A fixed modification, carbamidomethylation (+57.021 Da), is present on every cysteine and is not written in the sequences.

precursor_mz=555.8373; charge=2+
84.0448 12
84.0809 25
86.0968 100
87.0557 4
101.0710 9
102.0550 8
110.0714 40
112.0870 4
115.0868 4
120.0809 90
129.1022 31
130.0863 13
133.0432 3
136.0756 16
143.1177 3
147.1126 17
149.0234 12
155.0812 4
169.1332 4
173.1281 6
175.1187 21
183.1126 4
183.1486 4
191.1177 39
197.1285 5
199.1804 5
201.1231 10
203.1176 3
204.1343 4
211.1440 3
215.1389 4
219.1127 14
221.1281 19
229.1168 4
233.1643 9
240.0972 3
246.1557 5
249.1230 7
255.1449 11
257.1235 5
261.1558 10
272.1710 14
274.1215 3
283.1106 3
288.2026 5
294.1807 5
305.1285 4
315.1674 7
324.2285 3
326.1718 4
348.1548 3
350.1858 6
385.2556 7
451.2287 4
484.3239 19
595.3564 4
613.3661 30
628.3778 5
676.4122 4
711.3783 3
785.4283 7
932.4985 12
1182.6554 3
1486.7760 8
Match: HKDPLLLFK (prob. 45%) / none of these (prob. 55%)
Precursor neutral mass: 1109.660 Da
Interpreted peaks:
Imm-K-NH3: 84.0809
Imm-L/I: 86.0968
Imm-H: 110.0714
Imm-F: 120.0809
y1-H2O: 129.1022
y1-NH3: 130.0863
y1: 147.1126
y2: 294.1807
PLL internal: 324.2285
DPL internal: 326.1718

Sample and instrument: Biological source: Schistosoma mansoni. Conditions of this sample: material: male head; time: adult, 45 days after mouse infection; sex: male. For digestion, trypsin was used.